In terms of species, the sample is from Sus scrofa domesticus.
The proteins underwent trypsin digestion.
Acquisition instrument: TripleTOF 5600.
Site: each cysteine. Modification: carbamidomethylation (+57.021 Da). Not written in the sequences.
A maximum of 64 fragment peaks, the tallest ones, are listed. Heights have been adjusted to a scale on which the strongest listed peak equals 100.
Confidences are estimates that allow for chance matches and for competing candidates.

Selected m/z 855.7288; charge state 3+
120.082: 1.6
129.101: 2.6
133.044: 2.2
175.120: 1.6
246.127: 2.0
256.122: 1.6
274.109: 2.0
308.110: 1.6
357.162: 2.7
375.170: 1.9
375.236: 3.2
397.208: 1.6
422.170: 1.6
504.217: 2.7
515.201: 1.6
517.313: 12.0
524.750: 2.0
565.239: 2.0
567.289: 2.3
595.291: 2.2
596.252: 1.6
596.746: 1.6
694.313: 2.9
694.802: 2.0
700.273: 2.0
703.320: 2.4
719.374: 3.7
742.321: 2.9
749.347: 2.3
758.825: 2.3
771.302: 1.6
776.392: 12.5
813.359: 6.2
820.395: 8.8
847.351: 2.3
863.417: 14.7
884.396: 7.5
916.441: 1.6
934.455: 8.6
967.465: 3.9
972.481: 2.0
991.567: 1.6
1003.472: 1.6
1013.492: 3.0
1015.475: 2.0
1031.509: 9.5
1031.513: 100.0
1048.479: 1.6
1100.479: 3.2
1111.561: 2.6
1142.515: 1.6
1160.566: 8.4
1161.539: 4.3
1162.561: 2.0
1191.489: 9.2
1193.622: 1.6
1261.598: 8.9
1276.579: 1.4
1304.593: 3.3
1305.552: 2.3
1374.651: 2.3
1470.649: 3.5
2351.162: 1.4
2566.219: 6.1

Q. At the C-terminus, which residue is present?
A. Arginine [R].

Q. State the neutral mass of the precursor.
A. It comes to 2564.165 Da, via (m/z − 1.00728) × 3.

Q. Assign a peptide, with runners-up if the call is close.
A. LASGEHM(ox)AAFCLTEPASGSDAASIR (99%)

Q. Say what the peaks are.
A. 1031.513 -> y11, 863.417 -> y9, 776.392 -> y8, 517.313 -> y5, 1191.489 -> b11, 1261.598 -> y13, 820.395 -> b9-CH4SO, 934.455 -> y10, 1160.566 -> y12, 884.396 -> b9, 813.359 -> b8, 967.465 -> b10-CH4SO, 719.374 -> y7, 1304.593 -> b12, 375.236 -> y3, 1013.492 -> y11-H2O, 694.313 -> b13-H2O^2, 742.321 -> b7, 357.162 -> int. CLT-H2O, 504.217 -> int. CLTE, 703.320 -> b13^2, 567.289 -> a6, 758.825 -> b14-H2O^2, 133.044 -> imm C(cam), 595.291 -> b6, 375.170 -> int. CLT, 596.252 -> b11^2, 120.082 -> imm F, 175.120 -> y1, 916.441 -> y10-H2O, 308.110 -> int. FC, 1276.579 -> a12